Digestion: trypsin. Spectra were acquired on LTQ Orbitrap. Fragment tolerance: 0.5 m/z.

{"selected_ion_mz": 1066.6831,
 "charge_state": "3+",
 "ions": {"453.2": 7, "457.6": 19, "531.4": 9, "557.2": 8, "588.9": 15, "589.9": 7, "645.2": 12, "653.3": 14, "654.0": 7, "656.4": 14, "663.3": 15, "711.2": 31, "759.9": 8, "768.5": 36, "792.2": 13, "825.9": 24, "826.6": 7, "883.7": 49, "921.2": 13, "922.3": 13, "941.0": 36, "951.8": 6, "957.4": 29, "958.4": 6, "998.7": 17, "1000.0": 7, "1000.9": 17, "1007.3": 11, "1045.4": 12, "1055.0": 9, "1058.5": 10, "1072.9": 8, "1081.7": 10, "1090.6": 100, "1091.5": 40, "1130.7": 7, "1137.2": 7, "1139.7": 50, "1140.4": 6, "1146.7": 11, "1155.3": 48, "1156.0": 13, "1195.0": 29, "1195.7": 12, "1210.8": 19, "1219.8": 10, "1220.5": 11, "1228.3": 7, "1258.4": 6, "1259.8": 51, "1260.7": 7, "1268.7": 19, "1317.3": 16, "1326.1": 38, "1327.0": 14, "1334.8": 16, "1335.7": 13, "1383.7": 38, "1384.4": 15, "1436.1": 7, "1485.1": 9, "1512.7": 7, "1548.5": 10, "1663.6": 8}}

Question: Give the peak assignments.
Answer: {"y7": 656.4, "y10^2+": 531.4, "y11^2+": 588.9, "y12^2+": 653.3, "y13^2+": 711.2, "y14^2+": 768.5, "y15^2+": 825.9, "y16^2+": 883.7, "y17^2+": 941.0, "y18^2+": 998.7, "y20^2+": 1139.7, "y22^2+": 1268.7, "y23^2+": 1326.1, "y24^2+": 1383.7, "b6": 663.3, "b7": 792.2, "b8": 921.2, "b13": 1548.5, "b14": 1663.6, "y20-98^2+": 1090.6, "y21-98^2+": 1155.3, "y21-18^2+": 1195.0, "y22-98^2+": 1219.8, "y24-98^2+": 1334.8, "b6-18": 645.2, "b11-98": 1220.5, "b22-98^2+": 1258.4}

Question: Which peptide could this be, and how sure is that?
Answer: DDSDDDEEDS[Phospho]DDDDDDEDM[Oxidation]EEAKPAAAK
Estimated confidence: 0.99